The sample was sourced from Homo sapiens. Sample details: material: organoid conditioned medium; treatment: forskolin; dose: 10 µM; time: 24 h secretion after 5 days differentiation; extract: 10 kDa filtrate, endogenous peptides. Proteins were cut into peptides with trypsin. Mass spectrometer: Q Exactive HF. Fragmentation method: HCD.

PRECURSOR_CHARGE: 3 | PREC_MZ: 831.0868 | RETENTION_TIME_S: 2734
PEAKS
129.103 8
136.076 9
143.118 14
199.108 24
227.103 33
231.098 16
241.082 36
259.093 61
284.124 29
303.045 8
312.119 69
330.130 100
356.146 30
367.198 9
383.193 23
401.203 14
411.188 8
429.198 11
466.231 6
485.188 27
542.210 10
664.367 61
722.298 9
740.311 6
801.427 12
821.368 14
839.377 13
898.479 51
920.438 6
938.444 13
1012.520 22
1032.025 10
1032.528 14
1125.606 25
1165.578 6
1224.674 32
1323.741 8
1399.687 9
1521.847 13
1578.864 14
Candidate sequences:
* EEAVPEEEGPTVVLNPHPSLGYK	firm
Chemical formula: C111H171N27O38
Monoisotopic mass: 2490.2278 Da
Precursor mass error: +4.3 ppm
Bonds covered: 13 of 22
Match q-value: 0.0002
Residues whose order the peaks leave open: P5-E8, P10-T11, P18-L20, G21-K23
Peak assignments:
* 367.198 = y3
* 664.367 = y6
* 801.427 = y7
* 898.479 = y8
* 1012.520 = y9
* 1125.606 = y10
* 1224.674 = y11
* 1323.741 = y12
* 1521.847 = y14
* 1578.864 = y15
* 1032.025 = y19^2
* 259.093 = b2
* 330.130 = b3
* 429.198 = b4
* 129.103 = y1-18
* 241.082 = b2-18
* 312.119 = b3-18
* 411.188 = b4-18
* 231.098 = a2
* 401.203 = a4
* 199.108 = PT internal
* 227.103 = PE internal
* 284.124 = EGP internal
* 356.146 = PEE internal
* 485.188 = PEEE internal
* 542.210 = PEEEG internal
* 136.076 = imm(Y)
* 1032.528 = y19^2 M+1